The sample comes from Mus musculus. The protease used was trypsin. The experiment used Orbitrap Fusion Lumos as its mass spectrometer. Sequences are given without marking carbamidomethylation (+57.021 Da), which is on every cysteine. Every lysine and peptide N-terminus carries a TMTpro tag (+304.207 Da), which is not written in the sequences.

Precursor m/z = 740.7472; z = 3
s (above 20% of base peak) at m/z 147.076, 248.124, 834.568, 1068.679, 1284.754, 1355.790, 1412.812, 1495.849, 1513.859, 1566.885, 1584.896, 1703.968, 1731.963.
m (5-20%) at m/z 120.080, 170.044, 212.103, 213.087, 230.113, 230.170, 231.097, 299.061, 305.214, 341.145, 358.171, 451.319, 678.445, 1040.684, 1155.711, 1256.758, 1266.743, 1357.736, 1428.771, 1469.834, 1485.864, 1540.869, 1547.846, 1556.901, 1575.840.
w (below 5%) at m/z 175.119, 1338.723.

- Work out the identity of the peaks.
  y1 147.076 | y2 248.124 | b2 834.568 | b4 1068.679 | b5 1155.711 | b6 1284.754 | b7 1355.790 | b8 1412.812 | b9 1513.859 | b10 1584.896 | b11 1731.963 | y2-H2O 230.113 | y2-NH3 231.097 | y3-H2O 358.171 | b6-H2O 1266.743 | b9-H2O 1495.849 | b10-H2O 1566.885 | a4 1040.684 | a6 1256.758 | a9 1485.864 | a10 1556.901 | a11 1703.968 | immonium F 120.080 | cleaved tag 305.214

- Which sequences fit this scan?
  PKPHSEAGTAFIQTQ - very high, 99%